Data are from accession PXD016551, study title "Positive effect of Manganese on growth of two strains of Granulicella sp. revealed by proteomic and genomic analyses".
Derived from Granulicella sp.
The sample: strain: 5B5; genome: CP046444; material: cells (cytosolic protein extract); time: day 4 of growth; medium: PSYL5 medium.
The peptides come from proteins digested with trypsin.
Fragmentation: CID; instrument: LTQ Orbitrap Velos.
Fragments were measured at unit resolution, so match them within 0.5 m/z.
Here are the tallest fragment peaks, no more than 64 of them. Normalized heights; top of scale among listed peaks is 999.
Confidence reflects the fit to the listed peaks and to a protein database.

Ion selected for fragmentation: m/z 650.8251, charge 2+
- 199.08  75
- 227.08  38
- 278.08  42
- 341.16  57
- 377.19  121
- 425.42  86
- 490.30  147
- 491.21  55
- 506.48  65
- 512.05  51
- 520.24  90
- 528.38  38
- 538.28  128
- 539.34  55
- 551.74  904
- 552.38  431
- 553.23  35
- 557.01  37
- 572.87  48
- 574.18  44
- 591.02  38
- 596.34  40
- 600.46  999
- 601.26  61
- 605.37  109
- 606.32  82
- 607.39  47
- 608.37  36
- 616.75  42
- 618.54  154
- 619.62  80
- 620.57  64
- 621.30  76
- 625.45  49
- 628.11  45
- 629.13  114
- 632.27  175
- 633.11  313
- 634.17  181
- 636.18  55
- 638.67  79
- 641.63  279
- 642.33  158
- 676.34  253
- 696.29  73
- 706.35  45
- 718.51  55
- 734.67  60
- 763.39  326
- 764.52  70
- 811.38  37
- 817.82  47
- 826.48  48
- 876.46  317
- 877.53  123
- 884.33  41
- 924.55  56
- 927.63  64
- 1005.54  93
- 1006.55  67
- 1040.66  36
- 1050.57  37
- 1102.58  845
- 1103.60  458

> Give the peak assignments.
377.19 y3, 490.30 y4, 605.37 y5, 676.34 y6, 763.39 y7, 876.46 y8, 1005.54 y9, 1102.58 y10, 551.74 y10++, 600.46 y11++, 199.08 b2, 425.42 b4, 538.28 b5, 625.45 b6, 696.29 b7, 811.38 b8, 924.55 b9, 520.24 b5-H2O, 641.63 prec-H2O++, 491.21 y4 M+1, 539.34 b5 M+1, 764.52 y7 M+1, 877.53 y8 M+1, 1006.55 y9 M+1, 1103.60 y10 M+1

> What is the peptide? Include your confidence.
TPPELSADISDR
Assignment confidence: 0.99

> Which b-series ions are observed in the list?
b2, b4, b5, b6, b7, b8 and b9.